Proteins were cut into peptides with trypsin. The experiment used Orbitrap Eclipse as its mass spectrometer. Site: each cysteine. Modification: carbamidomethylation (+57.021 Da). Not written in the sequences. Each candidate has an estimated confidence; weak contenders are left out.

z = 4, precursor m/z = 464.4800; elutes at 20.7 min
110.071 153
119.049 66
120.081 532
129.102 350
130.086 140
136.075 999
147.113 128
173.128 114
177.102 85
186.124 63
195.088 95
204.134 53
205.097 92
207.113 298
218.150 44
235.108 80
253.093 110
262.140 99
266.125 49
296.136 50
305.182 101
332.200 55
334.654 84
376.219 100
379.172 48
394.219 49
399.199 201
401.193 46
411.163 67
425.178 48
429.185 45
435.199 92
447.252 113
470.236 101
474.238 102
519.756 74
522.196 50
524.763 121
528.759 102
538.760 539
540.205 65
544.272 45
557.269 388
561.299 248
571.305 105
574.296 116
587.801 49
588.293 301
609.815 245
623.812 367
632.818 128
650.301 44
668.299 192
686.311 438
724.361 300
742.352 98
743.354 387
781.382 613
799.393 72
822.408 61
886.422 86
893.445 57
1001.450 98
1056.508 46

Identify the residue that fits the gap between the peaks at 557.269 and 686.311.
That is a gap of 129.042, so it matches glutamate (E) (residue mass 129.043).

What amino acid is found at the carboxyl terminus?
The residue is lysine (K).

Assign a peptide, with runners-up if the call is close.
YAGHKPSIDSIESAHDK
Confidence: confident, 99%

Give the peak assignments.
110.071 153 imm. H
119.049 66 unknown
120.081 532 unknown
129.102 350 y1-18
130.086 140 y1-17
136.075 999 imm. Y
147.113 128 y1
173.128 114 unknown
177.102 85 unknown
186.124 63 unknown
195.088 95 internal GH
204.134 53 unknown
205.097 92 unknown
207.113 298 a2
218.150 44 unknown
235.108 80 b2
253.093 110 internal HD
262.140 99 y2
266.125 49 internal AGH
296.136 50 internal SAH
305.182 101 unknown
332.200 55 unknown
334.654 84 y6-18^2+
376.219 100 unknown
379.172 48 unknown
394.219 49 internal AGHK
399.199 201 y3
401.193 46 y11^3+
411.163 67 internal SAHD
425.178 48 internal ESAH
429.185 45 b4
435.199 92 y8-17^2+
447.252 113 unknown
470.236 101 y4
474.238 102 unknown
519.756 74 b10-18^2+
522.196 50 unknown
524.763 121 unknown
528.759 102 b10^2+
538.760 539 unknown
540.205 65 unknown
544.272 45 unknown
557.269 388 y5
561.299 248 unknown
571.305 105 unknown
574.296 116 unknown
587.801 49 unknown
588.293 301 unknown
609.815 245 unknown
623.812 367 unknown
632.818 128 unknown
650.301 44 unknown
668.299 192 y6-18
686.311 438 y6
724.361 300 unknown
742.352 98 unknown
743.354 387 unknown
781.382 613 y7-18
799.393 72 y7
822.408 61 unknown
886.422 86 y8
893.445 57 unknown
1001.450 98 y9
1056.508 46 b10
Likely interfering peptide: FGYNAATGK [z=2] - y2 204.134; b2 205.097; y3 305.182; y4 376.219; y5 447.252; y6 561.299; y7 724.361